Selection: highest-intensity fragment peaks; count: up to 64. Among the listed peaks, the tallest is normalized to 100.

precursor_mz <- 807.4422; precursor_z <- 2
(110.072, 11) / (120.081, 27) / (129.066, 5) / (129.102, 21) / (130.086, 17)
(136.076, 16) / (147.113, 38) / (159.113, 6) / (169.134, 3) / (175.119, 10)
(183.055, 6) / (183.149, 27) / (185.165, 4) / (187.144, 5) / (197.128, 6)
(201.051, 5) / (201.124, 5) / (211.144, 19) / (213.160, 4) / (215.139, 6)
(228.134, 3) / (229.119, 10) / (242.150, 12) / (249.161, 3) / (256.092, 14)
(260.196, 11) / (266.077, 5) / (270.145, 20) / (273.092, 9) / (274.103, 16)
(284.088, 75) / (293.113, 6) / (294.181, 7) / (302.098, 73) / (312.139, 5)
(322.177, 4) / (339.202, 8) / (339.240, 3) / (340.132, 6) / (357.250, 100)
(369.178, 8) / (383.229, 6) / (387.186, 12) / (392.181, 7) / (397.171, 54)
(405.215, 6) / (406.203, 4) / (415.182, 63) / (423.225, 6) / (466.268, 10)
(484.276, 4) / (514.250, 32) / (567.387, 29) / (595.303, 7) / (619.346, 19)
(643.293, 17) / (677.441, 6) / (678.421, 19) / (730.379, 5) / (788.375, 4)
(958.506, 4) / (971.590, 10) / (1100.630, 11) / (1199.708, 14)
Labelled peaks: 357.250 = y3, 284.088 = b3-H2O, 302.098 = b3, 415.182 = b4, 397.171 = b4-H2O, 147.113 = y1, 514.250 = b5, 567.387 = y5, 183.149 = int PI-CO, 129.102 = y1-H2O, 211.144 = int PI, 678.421 = y6-NH3, 130.086 = y1-NH3, 643.293 = b6, 136.076 = Y immonium, 274.103 = a3, 1199.708 = y10, 242.150 = int LQ, 387.186 = a4, 1100.630 = y9, 260.196 = y2, 971.590 = y8, 229.119 = int VE, 339.202 = int LQP, 392.181 = int VEY, 405.215 = int YLQ, 197.128 = int TI-H2O, 215.139 = int TI, 293.113 = int EY, 201.124 = int VE-CO, 187.144 = int TI-CO, 201.051 = b2, 185.165 = int IV-CO, 213.160 = int IV, 339.240 = y3-H2O
Possible identities:
1) [Formyl]-GDTIVEYLQPIPLK, strong
PTMs: formylation on the N-terminus; Elemental formula: C75H120N16O23; Share of listed intensity explained: 77%; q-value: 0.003; Precursor neutral mass: 1612.870 Da

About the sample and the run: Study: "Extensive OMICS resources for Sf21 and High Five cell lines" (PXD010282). The study covers Spodoptera frugiperda and Trichoplusia ni. Recorded for this sample: strain: Sf21; material: cells; extract: tryptic peptides, high pH reversed-phase prefractionated; method: MaxQuant Andromeda peak list, HCD FTMS. The protein sample was treated with trypsin for digestion. Peaks come from MaxQuant's processed lists, in which most multiply charged fragments are given as 1+.